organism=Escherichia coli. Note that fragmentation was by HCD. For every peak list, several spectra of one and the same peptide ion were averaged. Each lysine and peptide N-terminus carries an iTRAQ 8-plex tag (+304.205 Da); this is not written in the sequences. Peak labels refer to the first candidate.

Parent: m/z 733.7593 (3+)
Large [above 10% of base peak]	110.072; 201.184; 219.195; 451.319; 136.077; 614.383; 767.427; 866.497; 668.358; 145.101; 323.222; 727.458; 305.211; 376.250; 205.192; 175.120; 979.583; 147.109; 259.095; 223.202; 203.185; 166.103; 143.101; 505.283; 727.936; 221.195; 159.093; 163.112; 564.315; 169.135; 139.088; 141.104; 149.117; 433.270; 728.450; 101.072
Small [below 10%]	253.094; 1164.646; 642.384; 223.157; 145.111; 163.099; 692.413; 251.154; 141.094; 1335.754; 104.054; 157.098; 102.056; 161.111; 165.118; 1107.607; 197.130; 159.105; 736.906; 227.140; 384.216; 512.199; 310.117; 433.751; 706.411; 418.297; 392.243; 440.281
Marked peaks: y1 451.319, y2 614.383, y3 727.458, y7 1107.607, b1 376.250, b2 505.283, b3 668.358, b4 767.427, b5 866.497, b6 979.583, b10 1335.754, b11^2+ 736.906, internal-GDH 310.117, immonium E 102.056, immonium H 110.072, immonium Y 136.077, tag ion 305.211, y3 13C 728.450
Assignment: AEYVVILAGDHIYK
Reliability: secure
Modifications: only the fixed ones; Elemental formula: C89[13C]14H163N23[15N]2O27; Monoisotopic mass: 2198.2561 Da; Explained intensity: 44%; Cleavages seen: 11 of 13; Source protein: Glucose-1-phosphate adenylyltransferase (glgC, P0A6V1); Protein's organism: Escherichia coli; Order taken from the database: A8-D10